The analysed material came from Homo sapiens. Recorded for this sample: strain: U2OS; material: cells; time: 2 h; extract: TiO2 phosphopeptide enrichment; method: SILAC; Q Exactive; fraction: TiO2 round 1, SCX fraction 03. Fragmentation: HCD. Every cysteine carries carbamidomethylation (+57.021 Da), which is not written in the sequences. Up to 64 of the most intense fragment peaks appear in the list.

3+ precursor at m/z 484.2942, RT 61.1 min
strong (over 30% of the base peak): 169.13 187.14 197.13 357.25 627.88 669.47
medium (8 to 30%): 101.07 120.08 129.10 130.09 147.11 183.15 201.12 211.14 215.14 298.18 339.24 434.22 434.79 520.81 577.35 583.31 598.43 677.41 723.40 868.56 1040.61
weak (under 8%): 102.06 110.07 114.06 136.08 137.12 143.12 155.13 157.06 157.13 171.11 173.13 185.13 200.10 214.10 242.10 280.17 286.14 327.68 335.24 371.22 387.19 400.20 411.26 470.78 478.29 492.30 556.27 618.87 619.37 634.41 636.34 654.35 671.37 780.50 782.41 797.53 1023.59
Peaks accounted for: {"147.11": "y1 +K", "357.25": "y3 +PL", "598.43": "y5 +LK", "669.47": "y6 +A", "335.24": "y6^2", "797.53": "y7 +Q", "868.56": "y8 +A", "434.79": "y8^2", "492.30": "y9^2 +D", "1040.61": "y10 +G", "520.81": "y10^2", "577.35": "y11^2 +L", "627.88": "y12^2 +T", "677.41": "y13^2 +V", "197.13": "b2 +PV", "298.18": "b3 +T", "411.26": "b4 +L", "583.31": "b6 +GD", "654.35": "b7 +A", "782.41": "b8 +Q", "129.10": "y1-18", "130.09": "y1-17", "339.24": "y3-18", "780.50": "y7-17", "1023.59": "y10-17", "618.87": "y12-18^2", "280.17": "b3-18", "636.34": "b7-18", "169.13": "a2", "478.29": "precursor-18^3", "143.12": "int(LG-28)", "157.13": "int(AL-28)", "171.11": "int(LG)", "173.13": "int(VT-28)", "183.15": "int(PL-28)", "185.13": "int(AL)", "187.14": "int(TL-28)", "200.10": "int(AQ)", "201.12": "int(VT)", "211.14": "int(PL)", "215.14": "int(TL)", "286.14": "int(LGD)", "387.19": "int(TLGD)", "101.07": "imm Q", "619.37": "y12-18^2 iso1"}
Peptide: PVTLGDAQALKPLK - 99%
PTMs: none; Molecular formula: C66H115N17O19; Precursor error: +3.6 ppm; Bonds covered: 11 of 13; Taxon: Homo sapiens